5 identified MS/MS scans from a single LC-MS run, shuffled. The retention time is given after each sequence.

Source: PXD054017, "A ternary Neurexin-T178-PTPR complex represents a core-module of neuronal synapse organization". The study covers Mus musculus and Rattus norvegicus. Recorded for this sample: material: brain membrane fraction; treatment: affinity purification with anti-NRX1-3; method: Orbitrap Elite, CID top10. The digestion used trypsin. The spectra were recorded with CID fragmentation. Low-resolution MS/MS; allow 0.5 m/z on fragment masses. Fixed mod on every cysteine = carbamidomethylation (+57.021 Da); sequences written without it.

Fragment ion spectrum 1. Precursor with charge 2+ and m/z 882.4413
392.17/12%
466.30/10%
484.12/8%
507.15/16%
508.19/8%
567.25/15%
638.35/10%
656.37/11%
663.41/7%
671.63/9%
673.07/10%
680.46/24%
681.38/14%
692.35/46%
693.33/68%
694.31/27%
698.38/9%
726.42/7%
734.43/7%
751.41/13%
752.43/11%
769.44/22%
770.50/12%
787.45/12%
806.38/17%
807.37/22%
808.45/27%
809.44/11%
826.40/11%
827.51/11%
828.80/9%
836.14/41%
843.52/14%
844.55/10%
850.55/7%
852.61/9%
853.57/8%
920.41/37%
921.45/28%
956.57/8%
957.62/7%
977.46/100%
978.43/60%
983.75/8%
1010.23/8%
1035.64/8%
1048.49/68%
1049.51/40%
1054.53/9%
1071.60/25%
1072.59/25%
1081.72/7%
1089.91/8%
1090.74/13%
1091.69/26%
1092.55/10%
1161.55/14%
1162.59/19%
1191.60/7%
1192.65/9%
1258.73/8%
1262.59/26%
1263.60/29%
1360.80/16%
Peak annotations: 392.17 (y3+), 507.15 (y4+), 693.33 (y5+), 694.31 (y5+ M+1), 698.38 (b7-H2O+), 769.44 (b8-H2O+), 770.50 (b8-H2O+ M+1), 787.45 (b8+), 806.38 (y6+), 826.40 (b9-H2O+), 920.41 (y7+), 921.45 (y7+ M+1), 977.46 (y8+), 978.43 (y8+ M+1), 1048.49 (y9+), 1049.51 (y9+ M+1), 1054.53 (b11-NH3+), 1071.60 (b11+), 1161.55 (y10+), 1262.59 (y11+)
Candidate peptides: {"SLTSITLAGNLWDCGR": "99%"}
Retention time: 70.0 min

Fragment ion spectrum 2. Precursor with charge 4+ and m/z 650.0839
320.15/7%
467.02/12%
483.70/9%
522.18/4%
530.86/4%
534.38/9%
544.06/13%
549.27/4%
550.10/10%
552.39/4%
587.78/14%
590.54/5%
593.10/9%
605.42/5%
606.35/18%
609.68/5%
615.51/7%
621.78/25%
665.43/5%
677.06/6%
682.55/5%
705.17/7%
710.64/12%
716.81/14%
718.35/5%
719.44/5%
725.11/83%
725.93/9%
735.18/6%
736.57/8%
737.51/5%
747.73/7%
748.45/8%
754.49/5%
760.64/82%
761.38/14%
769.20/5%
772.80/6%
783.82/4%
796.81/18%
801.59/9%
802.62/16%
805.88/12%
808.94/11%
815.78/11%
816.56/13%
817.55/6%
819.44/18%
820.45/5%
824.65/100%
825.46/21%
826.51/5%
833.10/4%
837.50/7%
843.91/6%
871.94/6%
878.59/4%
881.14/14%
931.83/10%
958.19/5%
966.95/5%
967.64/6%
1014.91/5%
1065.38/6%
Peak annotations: 320.15 (b3-H2O+), 483.70 (y11+++ or y7++), 534.38 (b5-H2O+), 550.10 (y13+++), 587.78 (y14+++), 593.10 (y9++), 665.43 (b6+), 718.35 (b7-H2O+), 725.11 (y11++), 736.57 (b7+), 737.51 (b7+ M+1), 760.64 (y12++), 816.56 (b15++), 819.44 (b8-H2O+), 820.45 (b8-H2O+ M+1), 824.65 (y13++), 837.50 (b8+), 881.14 (y14++), 931.83 (y15++), 966.95 (y16++)
Candidate peptides: {"SSYLTLATLQAYTSMHLFFQFK": "99%"}
Retention time: 83.5 min

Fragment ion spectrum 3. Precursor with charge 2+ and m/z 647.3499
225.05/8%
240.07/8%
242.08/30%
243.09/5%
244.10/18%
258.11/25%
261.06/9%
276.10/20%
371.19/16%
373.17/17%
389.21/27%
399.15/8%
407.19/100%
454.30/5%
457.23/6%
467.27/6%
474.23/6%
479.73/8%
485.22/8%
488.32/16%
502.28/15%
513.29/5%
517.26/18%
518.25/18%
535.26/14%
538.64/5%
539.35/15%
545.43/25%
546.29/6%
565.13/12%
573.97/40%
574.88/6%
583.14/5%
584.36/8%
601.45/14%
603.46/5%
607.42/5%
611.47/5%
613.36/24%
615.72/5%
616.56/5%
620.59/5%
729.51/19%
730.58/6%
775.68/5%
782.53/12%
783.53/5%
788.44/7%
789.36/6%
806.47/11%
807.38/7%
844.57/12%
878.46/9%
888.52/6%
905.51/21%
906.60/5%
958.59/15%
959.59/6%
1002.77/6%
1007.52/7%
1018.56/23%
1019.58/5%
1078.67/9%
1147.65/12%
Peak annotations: 258.11 (y2-H2O+), 276.10 (y2+), 371.19 (y3-H2O+), 389.21 (y3+), 488.32 (y4+), 545.43 (y9++), 565.13 (b5+ or y10-H2O++), 573.97 (y10++), 584.36 (y5-NH3+), 601.45 (y5+), 729.51 (y6+), 730.58 (y6+ M+1), 788.44 (b7-H2O+), 806.47 (b7+), 807.38 (b7+ M+1), 844.57 (y7+), 888.52 (b8-NH3+), 905.51 (b8+), 906.60 (b8+ M+1), 958.59 (y8+), 959.59 (y8+ M+1), 1018.56 (b9+), 1019.58 (b9+ M+1), 1147.65 (b10+)
Candidate peptides: {"FGMNDKIVIEK": "99%"}
Retention time: 45.1 min

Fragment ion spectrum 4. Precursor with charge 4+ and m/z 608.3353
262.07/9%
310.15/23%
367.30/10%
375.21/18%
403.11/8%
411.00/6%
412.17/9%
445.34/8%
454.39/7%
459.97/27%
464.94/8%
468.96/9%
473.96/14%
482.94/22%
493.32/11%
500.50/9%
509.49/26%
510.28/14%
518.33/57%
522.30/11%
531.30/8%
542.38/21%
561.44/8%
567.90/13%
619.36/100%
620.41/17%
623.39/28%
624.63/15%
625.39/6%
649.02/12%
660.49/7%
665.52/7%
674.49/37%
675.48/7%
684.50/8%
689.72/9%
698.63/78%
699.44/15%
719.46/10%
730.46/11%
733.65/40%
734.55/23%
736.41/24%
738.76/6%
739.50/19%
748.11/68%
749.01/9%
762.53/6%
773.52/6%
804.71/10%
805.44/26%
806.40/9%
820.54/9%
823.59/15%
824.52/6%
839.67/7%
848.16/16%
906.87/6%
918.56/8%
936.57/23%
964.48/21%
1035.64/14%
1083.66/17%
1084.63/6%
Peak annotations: 262.07 (y2+), 310.15 (y5++), 367.30 (y6++), 375.21 (y3+), 454.39 (y8++), 482.94 (y9++), 518.33 (y10++), 522.30 (y4+), 567.90 (y11++), 619.36 (y5+), 620.41 (y5+ M+1), 623.39 (b7+), 649.02 (b13++), 665.52 (y13-H2O++), 674.49 (y13++), 698.63 (b14++), 719.46 (b8-NH3+), 733.65 (b15++ or y6+), 736.41 (b8+), 748.11 (y14++), 762.53 (b16++), 804.71 (y15++), 805.44 (b9-H2O+), 806.40 (b9-H2O+ M+1), 820.54 (y7+), 823.59 (b9+), 824.52 (b9+ M+1), 848.16 (y16++), 918.56 (b10-H2O+), 936.57 (b10+), 964.48 (y9+), 1035.64 (y10+), 1083.66 (b11+), 1084.63 (b11+ M+1)
Candidate peptides: {"GPNGLAILSLFVNVAGSSNPFLSR": "99%"}
Retention time: 86.3 min

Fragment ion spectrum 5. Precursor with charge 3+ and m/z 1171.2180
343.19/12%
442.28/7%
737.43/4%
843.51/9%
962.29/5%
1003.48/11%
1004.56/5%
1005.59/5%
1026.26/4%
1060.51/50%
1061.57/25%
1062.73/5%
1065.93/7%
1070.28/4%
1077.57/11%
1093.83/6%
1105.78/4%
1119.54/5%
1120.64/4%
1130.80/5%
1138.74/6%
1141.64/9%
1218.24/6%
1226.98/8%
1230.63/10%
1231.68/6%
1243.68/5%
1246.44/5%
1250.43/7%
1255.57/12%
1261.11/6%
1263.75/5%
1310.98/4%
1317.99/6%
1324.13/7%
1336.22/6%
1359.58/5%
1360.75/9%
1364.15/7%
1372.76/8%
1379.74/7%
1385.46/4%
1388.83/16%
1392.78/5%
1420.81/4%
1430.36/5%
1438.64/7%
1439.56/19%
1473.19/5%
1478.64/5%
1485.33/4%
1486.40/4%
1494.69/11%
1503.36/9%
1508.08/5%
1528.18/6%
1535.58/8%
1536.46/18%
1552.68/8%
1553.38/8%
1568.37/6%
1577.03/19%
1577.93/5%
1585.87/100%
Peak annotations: 343.19 (y3+), 442.28 (y4+), 737.43 (b6+), 843.51 (y8+), 1003.48 (y9+), 1004.56 (y9+ M+1), 1060.51 (y10+), 1061.57 (y10+ M+1), 1141.64 (b19++ or y11-H2O+), 1230.63 (y12+), 1231.68 (y12+ M+1), 1255.57 (b10-NH3+ or b22++), 1359.58 (y13+), 1420.81 (b25++), 1438.64 (y26++), 1577.03 (b28-NH3++), 1585.87 (y15+)
Candidate peptides: {"NYMVQTEDQYGFIHEALLEAVGCGNTEVPAR": "99%"}
Retention time: 78.8 min